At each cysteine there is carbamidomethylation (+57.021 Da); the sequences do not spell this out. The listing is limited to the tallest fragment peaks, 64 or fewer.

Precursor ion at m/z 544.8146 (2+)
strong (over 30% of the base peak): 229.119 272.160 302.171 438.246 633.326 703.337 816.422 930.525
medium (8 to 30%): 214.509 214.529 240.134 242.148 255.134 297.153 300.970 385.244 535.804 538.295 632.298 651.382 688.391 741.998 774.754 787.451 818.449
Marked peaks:
| m/z | ion |
|---|---|
| 438.25 | y4 |
| 688.39 | y6 |
| 787.45 | y7 |
| 302.17 | b2 |
| 538.30 | b4 |
| 651.38 | b5 |
| 535.80 | prec-H2O^2 |
First choice: TK[Lactyl]VHLPGHK (prob. 85%)
Modified residues: lactylation on K2; Monoisotopic mass: 1087.6138 Da; Precursor error: +0.8 ppm; Matched intensity: 27%; Bond coverage: 4 of 8; Neutral mass: 1087.615 Da; Residues the ladder does not order: T1-K2, P6-K9

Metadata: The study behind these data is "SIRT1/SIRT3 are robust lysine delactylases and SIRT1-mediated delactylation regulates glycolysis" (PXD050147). The sample was obtained from Homo sapiens. Proteolysis was carried out with trypsin. The mass spectrometer used was Q Exactive HF, with HCD as the fragmentation method.